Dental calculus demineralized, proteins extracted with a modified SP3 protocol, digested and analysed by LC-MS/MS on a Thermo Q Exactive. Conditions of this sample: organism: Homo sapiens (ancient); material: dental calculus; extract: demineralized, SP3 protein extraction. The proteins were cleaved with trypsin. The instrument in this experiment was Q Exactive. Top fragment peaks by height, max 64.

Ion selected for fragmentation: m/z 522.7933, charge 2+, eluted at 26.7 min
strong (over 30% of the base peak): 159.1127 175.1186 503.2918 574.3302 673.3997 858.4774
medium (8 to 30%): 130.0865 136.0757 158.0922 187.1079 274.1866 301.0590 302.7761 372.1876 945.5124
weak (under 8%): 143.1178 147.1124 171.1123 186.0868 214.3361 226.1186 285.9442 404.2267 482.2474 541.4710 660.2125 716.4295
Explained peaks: 143.1178: int VA-CO, 158.0922: y1-NH3, 159.1127: a2, 171.1123: int VA, 175.1186: y1, 186.0868: int GQ, 187.1079: b2, 226.1186: b3-H2O, 372.1876: b4, 404.2267: y4, 503.2918: y5, 574.3302: y6, 673.3997: y7, 858.4774: y9, 945.5124: y10
Ranked matches:
#1 VSGQVAVASAR, 0.99
Formula: C43H77N15O15
Calculated mass: 1043.5724 Da
Precursor mass error: -0.3 ppm
Bond coverage: 7 of 10
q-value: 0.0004